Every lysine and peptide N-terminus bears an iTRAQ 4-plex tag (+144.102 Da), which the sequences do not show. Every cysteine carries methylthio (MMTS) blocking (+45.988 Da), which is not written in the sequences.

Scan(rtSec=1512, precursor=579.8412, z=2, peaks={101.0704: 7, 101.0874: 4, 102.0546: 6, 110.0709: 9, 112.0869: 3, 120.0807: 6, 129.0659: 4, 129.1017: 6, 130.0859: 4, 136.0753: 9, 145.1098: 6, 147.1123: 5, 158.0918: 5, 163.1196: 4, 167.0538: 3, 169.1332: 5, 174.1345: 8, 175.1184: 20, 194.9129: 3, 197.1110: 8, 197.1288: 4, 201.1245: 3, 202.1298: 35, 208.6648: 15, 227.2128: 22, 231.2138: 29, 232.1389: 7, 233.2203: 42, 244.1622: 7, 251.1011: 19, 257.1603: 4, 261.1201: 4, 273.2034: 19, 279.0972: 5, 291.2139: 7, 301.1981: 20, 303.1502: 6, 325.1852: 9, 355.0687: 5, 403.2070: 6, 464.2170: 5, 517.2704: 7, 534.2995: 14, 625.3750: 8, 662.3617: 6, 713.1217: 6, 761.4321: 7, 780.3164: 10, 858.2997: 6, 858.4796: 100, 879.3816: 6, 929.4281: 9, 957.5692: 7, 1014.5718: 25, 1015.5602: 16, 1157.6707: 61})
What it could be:
* GVPVQPYVR: very high, 99%
Modifications: only the fixed ones; Theoretical neutral mass: 1157.6679 Da; Bond coverage: 6 of 8; Precursor neutral mass: 1157.668 Da
Peaks accounted for: 101.0704: imm. Q, 112.0869: imm. R-NH3, 136.0753: imm. Y, 145.1098: intact tag, 158.0918: y1-NH3, 174.1345: a1, 175.1184: y1, 202.1298: b1, 257.1603: y2-NH3, 273.2034: a2, 301.1981: b2, 325.1852: internal PVQ, 517.2704: y4-NH3, 534.2995: y4, 625.3750: b5, 662.3617: y5, 761.4321: y6, 858.4796: y7

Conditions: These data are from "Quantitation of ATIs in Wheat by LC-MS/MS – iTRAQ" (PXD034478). The study covers Triticum aestivum and Triticum turgidum subsp. durum. Sample conditions: material: wholemeal flour (grain); extract: total extractable protein (50% 1-propanol, Tris-HCl, DTT), tryptic peptides; itraq mix: control cultivar (114, 116) and ATI-silenced line (115, 117). The digesting enzyme was trypsin. Analysis was carried out on Q Exactive HF.